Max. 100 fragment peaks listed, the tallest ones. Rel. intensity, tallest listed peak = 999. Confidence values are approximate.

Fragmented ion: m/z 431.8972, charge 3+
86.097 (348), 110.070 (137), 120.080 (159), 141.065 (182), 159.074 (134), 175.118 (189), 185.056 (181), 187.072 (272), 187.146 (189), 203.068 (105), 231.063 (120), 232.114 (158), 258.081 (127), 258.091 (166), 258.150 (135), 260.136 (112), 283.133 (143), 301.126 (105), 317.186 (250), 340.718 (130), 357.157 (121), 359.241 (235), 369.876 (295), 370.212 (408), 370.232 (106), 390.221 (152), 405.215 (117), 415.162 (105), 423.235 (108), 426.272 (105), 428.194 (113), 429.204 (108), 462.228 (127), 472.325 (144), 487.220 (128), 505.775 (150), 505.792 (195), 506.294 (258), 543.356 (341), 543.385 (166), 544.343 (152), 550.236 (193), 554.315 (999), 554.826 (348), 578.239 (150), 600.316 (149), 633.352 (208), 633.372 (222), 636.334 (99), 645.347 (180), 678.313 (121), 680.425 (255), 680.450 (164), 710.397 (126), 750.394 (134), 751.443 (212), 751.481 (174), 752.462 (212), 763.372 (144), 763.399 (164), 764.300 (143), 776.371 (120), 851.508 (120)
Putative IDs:
* ADPC[Carbamidomethyl]VAHALALR | 0.99
Formula: C55H92N18O16S | Intensity explained: 35% | Cleavages seen: 8 of 11 | Organism: Homo sapiens | Measured neutral mass: 1292.670 Da
Annotation: 175.12 y1; 359.24 y3; 472.33 y4; 543.36 y5; 680.43 y6; 340.72 y6(2+); 751.44 y7; 505.78 y9(2+); 554.32 y10(2+); 369.88 y10(3+); 187.07 b2; 159.07 a2; 357.16 internal-PC[Carbamidomethyl]V; 428.19 internal-PC[Carbamidomethyl]VA; 86.10 imm L/I; 110.07 imm H

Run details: The sample was prepared from Homo sapiens. Tryptic peptides from 4 µg cell lysate, injected onto 2 m monolithic silica C18 capillary column (100 µm i.d.), 8 h gradient at 500 nL/min, TripleTOF 5600. Sample details: material: induced pluripotent stem cells; strain: 32R1-P32. Proteins were digested with trypsin. Which instrument? TripleTOF 5600.